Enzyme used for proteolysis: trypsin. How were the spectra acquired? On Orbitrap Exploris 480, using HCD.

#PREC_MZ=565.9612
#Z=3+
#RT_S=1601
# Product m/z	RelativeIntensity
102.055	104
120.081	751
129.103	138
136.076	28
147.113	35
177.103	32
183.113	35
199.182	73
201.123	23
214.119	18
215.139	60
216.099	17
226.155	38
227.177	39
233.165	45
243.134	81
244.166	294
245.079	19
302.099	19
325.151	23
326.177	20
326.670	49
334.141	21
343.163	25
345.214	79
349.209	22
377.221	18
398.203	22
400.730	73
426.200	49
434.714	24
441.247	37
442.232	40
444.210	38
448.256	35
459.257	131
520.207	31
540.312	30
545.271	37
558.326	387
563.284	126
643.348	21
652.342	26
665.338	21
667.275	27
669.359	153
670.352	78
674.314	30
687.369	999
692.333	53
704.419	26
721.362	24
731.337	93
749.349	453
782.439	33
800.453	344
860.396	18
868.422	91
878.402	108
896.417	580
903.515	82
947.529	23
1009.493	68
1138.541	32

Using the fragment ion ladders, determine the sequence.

Precursor (3+) at m/z 565.9612: neutral mass 1694.862 Da.

y-ion ladder, read starting at the C-terminus, from H2O plus a proton (19.018):
y1 147.113: +128.095 = K
y2 244.166: +97.053 = P
y3 345.214: +101.048 = T
y4 459.257: +114.043 = N
y5 558.326: +99.069 = V
y6 687.369: +129.043 = E
y7 800.453: +113.084 = L/I
y8 947.529: +147.076 = F
Gap from the last y ion to MH+: 748.34 = residues left unassigned

The b series is read from the N-terminus and starts from a proton (1.007):
b(n) 377.221: +376.214 = residues left unassigned
b(n) 448.256: +71.035 = A
b(n) 563.284: +115.028 = D
b(n) 692.333: +129.049 = E
b(n) 749.349: +57.016 = G
b(n) 896.417: +147.068 = F
b(n) 1009.493: +113.076 = L/I
b(n) 1138.541: +129.048 = E

Result: (376.214 Da)ADEGFLEVNTPK, incomplete where a mass is shown. Each L may be isoleucine.

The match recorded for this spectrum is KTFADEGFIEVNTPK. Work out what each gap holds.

Gap 376.214 -> KTF (376.211)
Whole peptide: calculated 1694.852 Da, measured 1694.862.

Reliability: high, 99%
Matched peaks: 102.055 -> E immonium; 120.081 -> F immonium; 129.103 -> y1-H2O; 147.113 -> y1; 214.119 -> internal VN; 215.139 -> internal IE-CO; 216.099 -> internal NT; 226.155 -> y2-H2O; 243.134 -> internal IE; 244.166 -> y2; 245.079 -> internal DE; 302.099 -> internal DEG; 325.151 -> internal EVN-H2O; 334.141 -> internal FAD; 343.163 -> internal EVN; 345.214 -> y3; 377.221 -> b3; 400.730 -> y7^2; 441.247 -> y4-H2O; 442.232 -> y4-NH3; 444.210 -> internal EVNT; 448.256 -> b4; 459.257 -> y4; 540.312 -> y5-H2O; 545.271 -> b5-H2O; 558.326 -> y5; 563.284 -> b5; 669.359 -> y6-H2O; 674.314 -> b6-H2O; 687.369 -> y6; 692.333 -> b6; 731.337 -> b7-H2O; 749.349 -> b7; 782.439 -> y7-H2O; 800.453 -> y7; 868.422 -> a8; 878.402 -> b8-H2O; 896.417 -> b8; 947.529 -> y8; 1009.493 -> b9; 1138.541 -> b10